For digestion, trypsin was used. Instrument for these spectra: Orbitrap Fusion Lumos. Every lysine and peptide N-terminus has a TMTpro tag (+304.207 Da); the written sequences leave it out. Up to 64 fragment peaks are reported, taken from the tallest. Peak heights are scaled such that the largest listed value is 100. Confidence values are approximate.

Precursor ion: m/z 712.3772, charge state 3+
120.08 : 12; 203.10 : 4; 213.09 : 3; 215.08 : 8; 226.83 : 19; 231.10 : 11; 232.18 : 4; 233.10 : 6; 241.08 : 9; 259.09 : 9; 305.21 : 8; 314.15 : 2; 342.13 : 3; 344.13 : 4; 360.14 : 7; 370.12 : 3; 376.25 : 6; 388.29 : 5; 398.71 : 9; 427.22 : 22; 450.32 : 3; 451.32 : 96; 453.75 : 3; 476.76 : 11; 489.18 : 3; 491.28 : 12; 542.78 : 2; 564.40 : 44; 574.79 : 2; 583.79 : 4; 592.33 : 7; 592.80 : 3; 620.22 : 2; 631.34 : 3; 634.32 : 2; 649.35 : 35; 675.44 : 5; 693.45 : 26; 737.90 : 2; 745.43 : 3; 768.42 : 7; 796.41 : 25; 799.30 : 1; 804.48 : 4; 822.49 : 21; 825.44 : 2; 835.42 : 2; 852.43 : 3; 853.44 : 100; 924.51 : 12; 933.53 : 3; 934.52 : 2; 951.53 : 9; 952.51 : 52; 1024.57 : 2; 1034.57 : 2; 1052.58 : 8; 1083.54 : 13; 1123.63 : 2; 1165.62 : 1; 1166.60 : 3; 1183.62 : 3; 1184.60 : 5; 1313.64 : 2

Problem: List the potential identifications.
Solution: ADTGFGVMTEEELK
Confidence in the match: 0.99
Alternatives: none in contention

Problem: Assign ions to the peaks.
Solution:
120.08,Imm-F
203.10,int TE-CO
213.09,int TE-H2O
215.08,int MT-H2O
231.10,int TE
233.10,int MT
241.08,int EE-H2O
259.09,int EE
305.21,intact tag
342.13,int TEE-H2O
360.14,int TEE
376.25,b1
451.32,y1
489.18,int TEEE
491.28,b2
564.40,y2
583.79,y7-NH3²⁺
592.33,b3
631.34,b4-H2O
649.35,b4
675.44,y3-H2O
693.45,y3
768.42,a5
796.41,b5
804.48,y4-H2O
822.49,y4
825.44,a6
835.42,b6-H2O
853.44,b6
924.51,a7
933.53,y5-H2O
951.53,y5
952.51,b7
1034.57,y6-H2O
1052.58,y6
1083.54,b8
1165.62,y7-H2O
1183.62,y7
1184.60,b9
1313.64,b10

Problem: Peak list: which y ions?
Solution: y1, y2, y3, y4, y5, y6 and y7.

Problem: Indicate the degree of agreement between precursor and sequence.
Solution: Error -0.7 ppm vs. calculated m/z 712.3777.